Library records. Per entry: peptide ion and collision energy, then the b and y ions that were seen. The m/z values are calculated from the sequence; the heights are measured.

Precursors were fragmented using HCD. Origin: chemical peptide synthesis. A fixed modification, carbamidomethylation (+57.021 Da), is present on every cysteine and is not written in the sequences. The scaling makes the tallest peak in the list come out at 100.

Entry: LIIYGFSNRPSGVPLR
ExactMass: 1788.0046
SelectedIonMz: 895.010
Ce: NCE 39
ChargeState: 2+
mz_array: [175.12, 227.18, 288.20, 340.26, 385.26, 441.27, 541.35, 541.81, 628.38, 643.85, 707.41, 725.43, 781.93, 1064.59, 1286.70, 1305.69, 1404.76]
intensity_array: [82, 100, 3, 13, 25, 4, 4, 4, 3, 3, 3, 48, 6, 7, 4, 3, 6]
ion: ["y1", "b2", "y2", "b3", "y3", "y8++", "y5", "y10++", "y6", "y12++", "b6", "y7", "y14++", "b9", "y12", "b12", "b13"]

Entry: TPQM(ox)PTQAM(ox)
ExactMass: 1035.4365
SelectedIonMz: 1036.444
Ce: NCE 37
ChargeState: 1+
mz_array: [166.05, 199.11, 237.09, 327.17, 365.15, 474.20, 563.25]
intensity_array: [32, 27, 28, 100, 19, 51, 49]
ion: ["y1", "b2", "y2", "b3", "y3", "b4", "y5"]

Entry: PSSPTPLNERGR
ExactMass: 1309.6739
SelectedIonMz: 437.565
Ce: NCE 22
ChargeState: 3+
mz_array: [185.09, 194.62, 272.12, 421.24, 471.76, 520.29, 563.80, 607.32]
intensity_array: [19, 1, 8, 5, 4, 64, 95, 100]
ion: ["b2", "y3++", "b3", "y7++", "y8++", "y9++", "y10++", "y11++"]

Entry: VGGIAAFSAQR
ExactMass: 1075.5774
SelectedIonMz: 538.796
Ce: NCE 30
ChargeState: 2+
mz_array: [157.10, 175.12, 214.12, 303.18, 327.20, 374.21, 398.24, 461.25, 469.28, 608.32, 679.35, 750.39, 863.47, 920.49, 977.52]
intensity_array: [7, 3, 25, 2, 8, 4, 5, 17, 3, 39, 53, 100, 4, 9, 21]
ion: ["b2", "y1", "b3", "y2", "b4", "y3", "b5", "y4", "b6", "y5", "y6", "y7", "y8", "y9", "y10"]

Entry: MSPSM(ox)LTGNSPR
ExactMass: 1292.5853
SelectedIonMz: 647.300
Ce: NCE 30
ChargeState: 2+
mz_array: [175.12, 219.08, 272.17, 316.13, 359.20, 446.22, 473.25, 489.74, 530.27, 538.26, 550.20, 581.78, 631.32, 663.28, 744.40, 891.44, 978.47, 1075.52]
intensity_array: [2, 5, 7, 2, 4, 1, 3, 3, 55, 100, 1, 12, 52, 1, 40, 11, 14, 12]
ion: ["y1", "b2", "y2", "b3", "y3", "y8++", "y4", "y9++", "y5", "y10++", "b5", "y11++", "y6", "b6", "y7", "y8", "y9", "y10"]

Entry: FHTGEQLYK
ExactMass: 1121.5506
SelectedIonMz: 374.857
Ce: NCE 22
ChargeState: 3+
mz_array: [147.11, 212.13, 222.11, 276.16, 285.13, 286.63, 310.18, 350.66, 386.18, 423.26, 443.20, 488.25, 551.32, 572.25, 700.30, 813.39]
intensity_array: [54, 7, 4, 8, 51, 29, 100, 14, 13, 78, 31, 4, 22, 47, 33, 3]
ion: ["y1", "y3++", "b4++", "y4++", "b2", "b5++", "y2", "b6++", "b3", "y3", "b4", "y8++", "y4", "b5", "b6", "b7"]

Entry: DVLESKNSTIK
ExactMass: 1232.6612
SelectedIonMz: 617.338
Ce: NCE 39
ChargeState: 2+
mz_array: [147.11, 215.10, 260.20, 328.19, 361.24, 389.23, 448.28, 453.75, 457.23, 510.29, 559.82, 562.32, 690.41, 777.45, 786.40, 906.49, 1019.57]
intensity_array: [39, 100, 15, 20, 7, 12, 17, 7, 5, 27, 2, 29, 15, 66, 5, 56, 34]
ion: ["y1", "b2", "y2", "b3", "y3", "y7++", "y4", "y8++", "b4", "y9++", "y10++", "y5", "y6", "y7", "b7", "y8", "y9"]

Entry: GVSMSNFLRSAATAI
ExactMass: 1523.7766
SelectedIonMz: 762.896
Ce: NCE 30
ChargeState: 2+
mz_array: [132.10, 157.10, 203.14, 244.13, 304.19, 575.79, 661.83, 689.39, 723.31, 802.48, 836.40, 949.55, 992.50, 1063.59, 1079.53, 1150.62, 1221.60, 1281.66, 1322.65, 1368.69, 1393.69]
intensity_array: [43, 29, 67, 66, 19, 11, 13, 29, 8, 41, 14, 32, 26, 39, 16, 100, 70, 19, 36, 25, 16]
ion: ["y1", "b2", "y2", "b3", "y3", "b11++", "b13++", "y7", "b7", "y8", "b8", "y9", "b9", "y10", "b10", "y11", "b12", "y12", "b13", "y13", "b14"]

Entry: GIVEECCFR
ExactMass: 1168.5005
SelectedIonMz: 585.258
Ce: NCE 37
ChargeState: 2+
mz_array: [171.11, 175.12, 270.18, 321.63, 322.19, 482.22, 642.25, 771.29, 900.33, 999.40]
intensity_array: [54, 28, 13, 5, 15, 21, 59, 83, 100, 58]
ion: ["b2", "y1", "b3", "y4++", "y2", "y3", "y4", "y5", "y6", "y7"]

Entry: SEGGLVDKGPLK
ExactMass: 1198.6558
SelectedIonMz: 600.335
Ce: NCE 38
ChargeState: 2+
mz_array: [147.11, 217.08, 260.20, 274.10, 331.12, 357.25, 378.73, 414.27, 435.28, 444.21, 463.79, 492.30, 542.37, 543.28, 556.82, 657.39, 756.46, 786.40, 843.42, 869.55, 926.57, 940.47, 983.59, 1053.56, 1112.63]
intensity_array: [37, 85, 8, 18, 27, 29, 10, 100, 7, 11, 8, 30, 85, 2, 5, 79, 82, 1, 9, 18, 20, 2, 95, 2, 2]
ion: ["y1", "b2", "y2", "b3", "b4", "y3", "y7++", "y4", "y8++", "b5", "y9++", "y10++", "y5", "b6", "y11++", "y6", "y7", "b8", "b9", "y8", "y9", "b10", "y10", "b11", "y11"]